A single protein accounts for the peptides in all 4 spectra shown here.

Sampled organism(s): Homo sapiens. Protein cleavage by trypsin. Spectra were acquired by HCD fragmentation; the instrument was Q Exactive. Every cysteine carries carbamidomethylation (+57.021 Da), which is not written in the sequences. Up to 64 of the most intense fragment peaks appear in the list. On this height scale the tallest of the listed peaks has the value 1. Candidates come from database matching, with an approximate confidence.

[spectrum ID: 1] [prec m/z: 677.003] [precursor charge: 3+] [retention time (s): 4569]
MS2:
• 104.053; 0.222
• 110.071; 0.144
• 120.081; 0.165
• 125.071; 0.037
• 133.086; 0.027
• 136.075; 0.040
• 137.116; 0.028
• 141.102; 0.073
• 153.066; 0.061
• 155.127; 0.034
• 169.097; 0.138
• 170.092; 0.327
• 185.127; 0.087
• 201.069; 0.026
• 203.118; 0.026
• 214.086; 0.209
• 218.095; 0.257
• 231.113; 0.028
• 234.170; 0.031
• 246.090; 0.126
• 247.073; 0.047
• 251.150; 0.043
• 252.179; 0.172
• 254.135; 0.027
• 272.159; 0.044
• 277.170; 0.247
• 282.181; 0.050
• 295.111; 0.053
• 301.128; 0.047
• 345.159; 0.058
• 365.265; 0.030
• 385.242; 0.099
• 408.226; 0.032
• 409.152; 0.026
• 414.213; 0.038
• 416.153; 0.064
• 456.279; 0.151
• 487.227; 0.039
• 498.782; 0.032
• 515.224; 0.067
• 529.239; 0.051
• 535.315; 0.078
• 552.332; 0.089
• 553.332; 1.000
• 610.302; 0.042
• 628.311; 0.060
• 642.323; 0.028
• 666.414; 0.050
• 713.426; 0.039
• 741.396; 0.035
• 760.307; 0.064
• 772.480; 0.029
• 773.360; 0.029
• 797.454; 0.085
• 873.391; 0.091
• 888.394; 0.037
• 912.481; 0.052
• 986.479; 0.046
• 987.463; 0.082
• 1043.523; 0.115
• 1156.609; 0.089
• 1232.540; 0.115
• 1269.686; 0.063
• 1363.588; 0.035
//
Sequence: NMVDYHLIMDMIPAISR[+10.0083]
P(correct): 99%
Matched peaks:
- immonium M, 104.053
- immonium H, 110.071
- immonium Y, 136.075
- internal PA-CO, 141.102
- internal PA, 169.097
- y1, 185.127
- a2, 218.095
- b2, 246.090
- internal MD, 247.073
- internal HL, 251.150
- y2, 272.159
- y5 2+, 277.170
- internal IPA, 282.181
- internal YH, 301.128
- b3, 345.159
- y3, 385.242
- internal YHL, 414.213
- internal DYH, 416.153
- y4, 456.279
- internal VDYH, 515.224
- internal DYHL, 529.239
- y5, 553.332
- y6, 666.414
- b6, 760.307
- y7, 797.454
- b7, 873.391
- y8, 912.481
- b8, 986.479
- y9, 1043.523
- y10, 1156.609
- b10, 1232.540
- y11, 1269.686
- b11, 1363.588

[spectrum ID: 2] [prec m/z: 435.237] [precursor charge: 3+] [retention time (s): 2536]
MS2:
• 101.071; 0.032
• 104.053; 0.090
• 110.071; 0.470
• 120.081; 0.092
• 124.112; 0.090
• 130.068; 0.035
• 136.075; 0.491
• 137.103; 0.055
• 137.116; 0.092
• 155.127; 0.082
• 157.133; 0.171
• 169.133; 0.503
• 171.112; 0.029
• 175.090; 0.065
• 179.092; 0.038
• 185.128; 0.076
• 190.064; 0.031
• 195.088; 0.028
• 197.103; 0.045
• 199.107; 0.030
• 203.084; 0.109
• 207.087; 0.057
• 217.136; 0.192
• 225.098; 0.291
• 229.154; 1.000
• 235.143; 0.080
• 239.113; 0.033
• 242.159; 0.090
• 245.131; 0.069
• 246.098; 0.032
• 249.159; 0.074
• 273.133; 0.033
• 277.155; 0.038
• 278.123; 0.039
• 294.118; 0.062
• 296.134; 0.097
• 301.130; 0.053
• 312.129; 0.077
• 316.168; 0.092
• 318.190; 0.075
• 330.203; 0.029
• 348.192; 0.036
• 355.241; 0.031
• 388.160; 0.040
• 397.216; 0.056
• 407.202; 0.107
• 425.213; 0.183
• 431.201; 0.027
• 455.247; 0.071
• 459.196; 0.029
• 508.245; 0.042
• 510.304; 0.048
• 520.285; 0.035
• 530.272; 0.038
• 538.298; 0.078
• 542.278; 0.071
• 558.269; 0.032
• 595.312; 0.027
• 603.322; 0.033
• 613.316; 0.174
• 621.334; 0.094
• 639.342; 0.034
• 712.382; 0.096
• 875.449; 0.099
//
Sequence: LMALYVASHYK[+8.0142]
P(correct): 99%
Matched peaks:
- immonium M, 104.053
- immonium H, 110.071
- immonium Y, 136.075
- y1-H2O, 137.116
- y1, 155.127
- a2, 217.136
- b2, 245.131
- internal ASH-H2O, 278.123
- internal ASH, 296.134
- b3, 316.168
- y2, 318.190
- internal ALY, 348.192
- internal SHY, 388.160
- y3, 455.247
- internal ASHY, 459.196
- y4, 542.278
- y5-H2O, 595.312
- y5, 613.316
- y6, 712.382
- y7, 875.449

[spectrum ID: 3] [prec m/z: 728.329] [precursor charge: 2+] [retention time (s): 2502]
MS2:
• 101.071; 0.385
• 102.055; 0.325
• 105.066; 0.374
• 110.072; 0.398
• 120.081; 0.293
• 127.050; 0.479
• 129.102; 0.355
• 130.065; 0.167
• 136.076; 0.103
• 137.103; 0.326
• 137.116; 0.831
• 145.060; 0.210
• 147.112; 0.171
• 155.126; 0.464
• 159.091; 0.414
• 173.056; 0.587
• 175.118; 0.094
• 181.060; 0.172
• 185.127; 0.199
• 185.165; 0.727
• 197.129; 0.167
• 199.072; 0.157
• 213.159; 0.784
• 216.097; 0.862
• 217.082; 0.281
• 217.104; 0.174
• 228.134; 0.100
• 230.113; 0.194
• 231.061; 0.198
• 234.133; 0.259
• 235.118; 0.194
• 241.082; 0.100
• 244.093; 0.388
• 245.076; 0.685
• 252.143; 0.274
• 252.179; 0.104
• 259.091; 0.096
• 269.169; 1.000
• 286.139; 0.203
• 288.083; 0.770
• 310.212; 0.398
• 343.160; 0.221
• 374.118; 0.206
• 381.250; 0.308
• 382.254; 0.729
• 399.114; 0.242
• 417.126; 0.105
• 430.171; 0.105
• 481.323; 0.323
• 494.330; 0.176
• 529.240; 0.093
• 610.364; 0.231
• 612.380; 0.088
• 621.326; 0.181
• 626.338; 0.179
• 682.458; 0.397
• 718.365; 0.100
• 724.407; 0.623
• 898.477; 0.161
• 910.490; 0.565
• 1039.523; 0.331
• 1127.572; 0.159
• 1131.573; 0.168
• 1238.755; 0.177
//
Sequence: GDDEEWNEVLNK[+8.0142]
P(correct): 99%
Matched peaks:
- immonium E, 102.055
- y1-H2O, 137.116
- a2, 145.060
- y1, 155.126
- immonium W, 159.091
- b2, 173.056
- y2-NH3, 252.143
- y2, 269.169
- b3, 288.083
- internal NEV, 343.160
- internal DEE, 374.118
- y3, 382.254
- b4-H2O, 399.114
- b4, 417.126
- internal EWN, 430.171
- y4, 481.323
- internal WNEV, 529.240
- y5, 610.364
- y6, 724.407
- y7, 910.490
- y8, 1039.523

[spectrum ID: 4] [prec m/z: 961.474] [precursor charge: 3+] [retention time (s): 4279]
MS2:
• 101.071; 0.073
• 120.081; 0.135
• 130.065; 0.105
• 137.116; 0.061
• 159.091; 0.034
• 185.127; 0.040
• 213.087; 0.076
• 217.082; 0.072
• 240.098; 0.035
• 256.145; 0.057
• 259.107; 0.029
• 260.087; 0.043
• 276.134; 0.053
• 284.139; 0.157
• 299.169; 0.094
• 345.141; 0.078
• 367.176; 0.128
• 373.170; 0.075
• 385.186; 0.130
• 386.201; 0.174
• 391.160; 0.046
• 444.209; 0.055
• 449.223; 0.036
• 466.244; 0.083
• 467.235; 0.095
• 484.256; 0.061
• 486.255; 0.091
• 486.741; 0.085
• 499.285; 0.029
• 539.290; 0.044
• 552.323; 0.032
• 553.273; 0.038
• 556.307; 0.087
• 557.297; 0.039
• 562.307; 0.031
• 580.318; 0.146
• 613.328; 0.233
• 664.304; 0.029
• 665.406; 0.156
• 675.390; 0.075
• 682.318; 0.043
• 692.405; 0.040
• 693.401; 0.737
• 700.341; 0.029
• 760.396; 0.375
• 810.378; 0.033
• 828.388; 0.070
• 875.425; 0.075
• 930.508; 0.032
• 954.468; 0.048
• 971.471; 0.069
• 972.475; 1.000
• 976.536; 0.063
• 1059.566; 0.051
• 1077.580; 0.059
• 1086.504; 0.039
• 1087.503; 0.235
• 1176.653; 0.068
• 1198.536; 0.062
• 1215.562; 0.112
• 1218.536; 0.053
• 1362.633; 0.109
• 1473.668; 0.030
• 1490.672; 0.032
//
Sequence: K[+8.0142]ASGDLIPWTVSEQFQDPDFGGLSGGR[+10.0083]
P(correct): 99%
Matched peaks:
- immonium Q, 101.071
- immonium F, 120.081
- immonium W, 159.091
- y1, 185.127
- internal DP, 213.087
- internal SE, 217.082
- internal PW-CO, 256.145
- internal SGD, 260.087
- internal QF, 276.134
- internal PW, 284.139
- y3, 299.169
- internal SEQ, 345.141
- internal PWT-H2O, 367.176
- internal SGDL, 373.170
- internal PWT, 385.186
- y4, 386.201
- internal FQD, 391.160
- internal VSEQ, 444.209
- b5-H2O, 449.223
- b5, 467.235
- internal PWTV, 484.256
- y10 2+, 486.741
- y5, 499.285
- b10 2+, 539.290
- a6, 552.323
- y6, 556.307
- b6-H2O, 562.307
- b6, 580.318
- y7, 613.328
- a7, 665.406
- b7-H2O, 675.390
- b7, 693.401
- y8, 760.396
- y9, 875.425
- y10-H2O, 954.468
- y10, 972.475
- b9, 976.536
- b10-H2O, 1059.566
- b10, 1077.580
- y20-H2O 2+, 1086.504
- y11, 1087.503
- b11, 1176.653
- y12-NH3, 1198.536
- y12, 1215.562
- y13, 1362.633
- y14-NH3, 1473.668

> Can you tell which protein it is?
RNA cytidine acetyltransferase (NAT10, Q9H0A0).

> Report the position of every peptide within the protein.
LMALYVASHYK (529-539), KASGDLIPWTVSEQFQDPDFGGLSGGR (599-625), NMVDYHLIMDMIPAISR (831-847), GDDEEWNEVLNK (967-978).

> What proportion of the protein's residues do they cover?
In residues: 67 of 1025, or 7%.